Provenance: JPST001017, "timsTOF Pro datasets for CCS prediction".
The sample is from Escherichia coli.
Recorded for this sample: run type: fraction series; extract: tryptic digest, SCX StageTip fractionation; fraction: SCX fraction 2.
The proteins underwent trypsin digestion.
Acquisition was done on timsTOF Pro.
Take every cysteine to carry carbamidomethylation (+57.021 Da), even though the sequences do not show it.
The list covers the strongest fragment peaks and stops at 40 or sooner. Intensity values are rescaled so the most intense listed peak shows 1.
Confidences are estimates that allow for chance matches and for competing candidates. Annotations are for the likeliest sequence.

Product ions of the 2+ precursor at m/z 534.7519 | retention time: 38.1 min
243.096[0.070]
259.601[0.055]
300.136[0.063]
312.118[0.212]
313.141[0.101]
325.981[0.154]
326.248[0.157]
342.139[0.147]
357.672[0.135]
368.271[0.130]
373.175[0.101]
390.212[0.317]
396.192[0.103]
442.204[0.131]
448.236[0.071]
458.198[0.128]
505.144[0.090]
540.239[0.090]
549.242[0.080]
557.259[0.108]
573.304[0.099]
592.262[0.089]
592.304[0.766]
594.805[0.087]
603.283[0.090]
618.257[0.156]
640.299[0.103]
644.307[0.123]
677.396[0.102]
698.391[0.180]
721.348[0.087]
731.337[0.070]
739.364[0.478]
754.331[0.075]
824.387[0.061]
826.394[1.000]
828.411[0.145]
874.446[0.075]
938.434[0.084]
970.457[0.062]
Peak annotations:
390.212 → y3 +TNR
592.304 → y5 +TT
739.364 → y6 +F
826.394 → y7 +S
243.096 → b2 +(ac)-AE
721.348 → y6-18
938.434 → y8-17
312.118 → b3-18
Best match: (ac)-AESFTTTNR
Match confidence: 99%
Calculated mass: 1067.4884 Da; Bonds covered: 4 of 8; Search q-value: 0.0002; Neutral mass: 1067.489 Da; Residues the ladder does not order: A1-E2, T7-R9